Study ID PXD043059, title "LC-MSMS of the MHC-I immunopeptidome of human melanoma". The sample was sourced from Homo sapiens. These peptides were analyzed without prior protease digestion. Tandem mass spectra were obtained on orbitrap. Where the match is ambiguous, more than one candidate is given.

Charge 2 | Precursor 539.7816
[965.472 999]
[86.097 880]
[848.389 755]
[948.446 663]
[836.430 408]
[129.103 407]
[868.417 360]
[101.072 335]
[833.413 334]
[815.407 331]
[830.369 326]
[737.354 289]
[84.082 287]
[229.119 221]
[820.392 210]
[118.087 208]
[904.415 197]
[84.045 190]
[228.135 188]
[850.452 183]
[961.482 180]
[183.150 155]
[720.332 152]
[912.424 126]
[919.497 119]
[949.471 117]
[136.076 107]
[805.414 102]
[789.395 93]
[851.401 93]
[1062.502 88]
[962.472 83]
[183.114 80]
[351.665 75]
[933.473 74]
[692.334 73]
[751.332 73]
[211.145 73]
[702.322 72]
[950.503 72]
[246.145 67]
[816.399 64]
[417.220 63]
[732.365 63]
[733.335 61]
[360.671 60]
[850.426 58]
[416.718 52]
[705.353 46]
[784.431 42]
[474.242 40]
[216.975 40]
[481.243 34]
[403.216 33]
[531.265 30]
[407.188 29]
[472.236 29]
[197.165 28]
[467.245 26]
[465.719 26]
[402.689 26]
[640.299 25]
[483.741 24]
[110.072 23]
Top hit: LPYRDSTQV [firm]
PTMs: none
Formula: C47H75N13O16
Precursor mass error: +2.9 ppm
Matched intensity: 55%
Bonds covered: 6 of 8
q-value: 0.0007
Neutral mass: 1077.549 Da
Annotated peaks:
84.05: immonium Q-NH3
86.10: immonium L/I
101.07: immonium Q
118.09: y1
136.08: immonium Y
183.15: a2
211.15: b2
228.14: y2-H2O
229.12: y2-NH3
246.15: y2
417.22: b7++
472.24: b8-H2O++
474.24: y8-H2O++
481.24: b8++
531.27: precursor-NH3++
705.35: y6
720.33: int(PYRDST)
732.37: b6
815.41: b7-H2O
816.40: b7-NH3
833.41: b7
851.40: y7-NH3
868.42: y7
948.45: y8-NH3
961.48: b8
965.47: y8